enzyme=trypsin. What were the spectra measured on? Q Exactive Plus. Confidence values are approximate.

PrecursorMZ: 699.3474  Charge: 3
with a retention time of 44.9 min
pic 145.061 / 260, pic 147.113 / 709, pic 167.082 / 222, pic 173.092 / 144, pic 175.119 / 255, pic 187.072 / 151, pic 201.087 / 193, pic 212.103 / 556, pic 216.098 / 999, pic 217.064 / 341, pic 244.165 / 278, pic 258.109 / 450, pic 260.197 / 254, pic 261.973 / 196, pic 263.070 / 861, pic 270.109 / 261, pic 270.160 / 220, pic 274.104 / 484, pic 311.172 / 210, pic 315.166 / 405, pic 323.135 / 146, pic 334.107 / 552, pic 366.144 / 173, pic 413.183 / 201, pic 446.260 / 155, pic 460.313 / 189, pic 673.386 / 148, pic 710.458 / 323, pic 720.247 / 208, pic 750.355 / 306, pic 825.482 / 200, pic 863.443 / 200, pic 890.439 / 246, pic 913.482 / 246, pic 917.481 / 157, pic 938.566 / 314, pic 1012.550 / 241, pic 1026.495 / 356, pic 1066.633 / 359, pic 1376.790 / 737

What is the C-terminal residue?
Lysine (K).

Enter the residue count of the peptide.
The peptide is 18 residues long.

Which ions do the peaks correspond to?
147.113  y1
260.197  y2
460.313  y4
710.458  y6
825.482  y7
938.566  y8
1066.633  y9
1376.790  y12
917.481  y16^2
263.070  b2
334.107  b3
720.247  b6
270.109  b3-64
311.172  PNV internal

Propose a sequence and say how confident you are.
M[Oxidation]DAEQEPNVQLDHLSLLK
Est. probability: 99%
Close rivals: none in contention